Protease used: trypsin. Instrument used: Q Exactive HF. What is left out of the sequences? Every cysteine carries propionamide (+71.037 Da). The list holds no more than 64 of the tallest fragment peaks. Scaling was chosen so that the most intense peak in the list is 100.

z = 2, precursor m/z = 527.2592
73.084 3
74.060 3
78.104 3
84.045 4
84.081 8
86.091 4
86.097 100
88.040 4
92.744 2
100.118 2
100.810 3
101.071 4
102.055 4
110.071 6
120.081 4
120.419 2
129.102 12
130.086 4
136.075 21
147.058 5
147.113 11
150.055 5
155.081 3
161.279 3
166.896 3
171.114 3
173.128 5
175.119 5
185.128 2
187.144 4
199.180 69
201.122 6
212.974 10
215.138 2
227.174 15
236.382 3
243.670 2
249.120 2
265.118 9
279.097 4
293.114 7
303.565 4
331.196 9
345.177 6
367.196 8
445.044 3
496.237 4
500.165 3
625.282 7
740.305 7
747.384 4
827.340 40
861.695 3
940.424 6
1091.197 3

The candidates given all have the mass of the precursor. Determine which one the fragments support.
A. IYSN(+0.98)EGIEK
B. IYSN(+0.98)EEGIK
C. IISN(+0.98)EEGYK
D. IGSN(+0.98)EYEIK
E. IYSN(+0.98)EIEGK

The answer is C, IISN(+0.98)EEGYK.

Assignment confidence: 0.99
Peaks accounted for:
immonium E-18 84.045
immonium K-17 84.081
immonium L/I 86.097
immonium E 102.055
y1-18 129.102
y1-17 130.086
immonium Y 136.075
y1 147.113
internal IS-28 173.128
a2 199.180
internal IS 201.122
b2 227.174
y3 367.196
y4 496.237
y5 625.282
y6 740.305
y7 827.340
y8 940.424